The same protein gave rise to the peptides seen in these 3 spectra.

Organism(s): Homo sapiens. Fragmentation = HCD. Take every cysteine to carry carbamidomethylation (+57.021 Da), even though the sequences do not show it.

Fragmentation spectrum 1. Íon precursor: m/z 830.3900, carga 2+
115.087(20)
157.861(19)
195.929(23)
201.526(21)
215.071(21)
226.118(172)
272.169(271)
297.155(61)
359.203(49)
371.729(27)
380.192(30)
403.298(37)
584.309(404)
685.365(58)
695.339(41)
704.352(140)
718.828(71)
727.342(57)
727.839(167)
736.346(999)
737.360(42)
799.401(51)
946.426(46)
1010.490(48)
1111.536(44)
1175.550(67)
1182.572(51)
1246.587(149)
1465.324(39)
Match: STPQATQM(+15.99)NTPSQPR
Confidence in the match: 0.99
Assignments:
int PQ: 226.118
y2+: 272.169
int PQA: 297.155
y5+: 584.309
y6+: 685.365
y13-CH4SO++: 704.352
y13-H2O++: 727.342
y13-NH3++: 727.839
y13++: 736.346
y7+: 799.401
y8+: 946.426
y9-CH4SO+: 1010.490
y10-CH4SO+: 1111.536
y10+: 1175.550
y11-CH4SO+: 1182.572
y11+: 1246.587

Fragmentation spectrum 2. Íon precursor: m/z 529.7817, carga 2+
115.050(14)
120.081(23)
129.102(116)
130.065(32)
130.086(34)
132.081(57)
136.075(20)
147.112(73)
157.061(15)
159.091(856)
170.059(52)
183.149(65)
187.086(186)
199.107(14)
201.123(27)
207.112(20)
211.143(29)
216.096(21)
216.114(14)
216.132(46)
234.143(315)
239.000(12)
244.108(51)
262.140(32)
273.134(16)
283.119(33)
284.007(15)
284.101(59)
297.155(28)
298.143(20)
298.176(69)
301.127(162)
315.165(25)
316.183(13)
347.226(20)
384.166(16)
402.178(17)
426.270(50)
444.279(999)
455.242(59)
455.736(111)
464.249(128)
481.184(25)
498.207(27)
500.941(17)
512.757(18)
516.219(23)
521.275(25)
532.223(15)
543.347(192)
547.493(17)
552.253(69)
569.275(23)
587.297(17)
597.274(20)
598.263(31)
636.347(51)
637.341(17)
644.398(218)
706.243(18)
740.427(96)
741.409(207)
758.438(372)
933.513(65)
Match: GGWNTVPISK
Confidence in the match: 0.99
Assignments:
b2+: 115.050
y1-H2O+: 129.102
y1-NH3+: 130.086
y1+: 147.112
imm W: 159.091
int PI-CO: 183.149
int TV: 201.123
int PI: 211.143
int NT: 216.096
int GW-CO: 216.114
y2-H2O+: 216.132
y2+: 234.143
int GW: 244.108
a3+: 273.134
b3-H2O+: 283.119
int NTV-H2O: 297.155
int TVP: 298.176
b3+: 301.127
int NTV: 315.165
y3+: 347.226
int WNT-H2O: 384.166
int WNT: 402.178
y4-H2O+: 426.270
y4+: 444.279
y8-NH3++: 464.249
b5-H2O+: 498.207
b5+: 516.219
precursor-NH3++: 521.275
y5+: 543.347
b6-H2O+: 597.274
b6-NH3+: 598.263
y6+: 644.398
y7-H2O+: 740.427
y7-NH3+: 741.409
y7+: 758.438

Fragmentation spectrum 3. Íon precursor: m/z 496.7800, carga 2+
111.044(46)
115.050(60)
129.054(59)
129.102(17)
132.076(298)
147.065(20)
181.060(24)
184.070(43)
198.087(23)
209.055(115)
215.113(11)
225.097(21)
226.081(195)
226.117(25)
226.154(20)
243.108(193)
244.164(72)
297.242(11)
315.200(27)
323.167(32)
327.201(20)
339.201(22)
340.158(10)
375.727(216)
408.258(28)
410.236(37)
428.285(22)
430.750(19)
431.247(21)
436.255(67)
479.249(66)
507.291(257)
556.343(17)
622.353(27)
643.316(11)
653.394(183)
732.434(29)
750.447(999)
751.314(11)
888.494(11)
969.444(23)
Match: NQPPQIAPK
Confidence in the match: 0.90
Assignments:
y1-H2O+: 129.102
a2+: 215.113
b2-H2O+: 225.097
b2-NH3+: 226.081
int QP: 226.117
y2-H2O+: 226.154
b2+: 243.108
y2+: 244.164
y3+: 315.200
int QPP: 323.167
y6++: 327.201
int PQI: 339.201
b3+: 340.158
y7++: 375.727
int PQIA: 410.236
y4+: 428.285
y8-NH3++: 431.247
int PPQI: 436.255
int PPQIA: 507.291
y5+: 556.343
y6+: 653.394
y7+: 750.447

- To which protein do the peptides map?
  Eukaryotic translation initiation factor 4 gamma 1 (EIF4G1, Q04637).